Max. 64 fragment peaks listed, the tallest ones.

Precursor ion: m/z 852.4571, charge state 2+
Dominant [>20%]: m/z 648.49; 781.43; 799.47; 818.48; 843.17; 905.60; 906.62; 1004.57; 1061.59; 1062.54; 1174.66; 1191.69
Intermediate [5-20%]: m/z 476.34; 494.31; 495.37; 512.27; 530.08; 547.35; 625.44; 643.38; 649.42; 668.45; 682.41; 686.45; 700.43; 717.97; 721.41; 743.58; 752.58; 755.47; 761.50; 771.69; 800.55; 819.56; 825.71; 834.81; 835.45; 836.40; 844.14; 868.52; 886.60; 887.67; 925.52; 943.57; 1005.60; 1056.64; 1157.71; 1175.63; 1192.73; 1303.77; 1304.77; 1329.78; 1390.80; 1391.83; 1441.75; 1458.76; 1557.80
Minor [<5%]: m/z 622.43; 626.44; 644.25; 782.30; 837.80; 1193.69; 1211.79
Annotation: {"476.34": "y4+", "547.35": "y5+", "648.49": "y6+", "761.50": "y7+", "818.48": "y8+", "905.60": "y9+", "1004.57": "y10+", "1061.59": "y11+", "1174.66": "y12+", "1303.77": "y13+", "1390.80": "y14+", "752.58": "y15++", "643.38": "b6+", "700.43": "b7+", "799.47": "b8+", "886.60": "b9+", "943.57": "b10+", "1056.64": "b11+", "1329.78": "b14+", "1458.76": "b15+", "512.27": "b5-H2O+", "625.44": "b6-H2O+", "682.41": "b7-H2O+", "781.43": "b8-H2O+", "868.52": "b9-H2O+", "925.52": "b10-H2O+", "1441.75": "b15-NH3+", "626.44": "b6-H2O+ iso1", "644.25": "b6+ iso1", "649.42": "y6+ iso1", "782.30": "b8-H2O+ iso1", "800.55": "b8+ iso1", "819.56": "y8+ iso1", "887.67": "b9+ iso1", "906.62": "y9+ iso1", "1005.60": "y10+ iso1", "1062.54": "y11+ iso1", "1175.63": "y12+ iso1", "1304.77": "y13+ iso1", "1391.83": "y14+ iso1"}
Peptide: EALSEIGVSGITATEVK
Conf.: almost certain, 99%
Theoretical neutral mass: 1702.8989 Da | Share of listed intensity explained: 79% | Bond coverage: 14 of 16 | Observed mass: 1702.900 Da | Residues the ladder does not order: E1-A2, V16-K17

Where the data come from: Species in the dataset: Bathymodiolus thermophilus and Bathymodiolus azoricus. Experimental condition: material: gill tissue. Enzymatic digestion was performed using trypsin. Fragment m/z values are accurate only to about 0.5.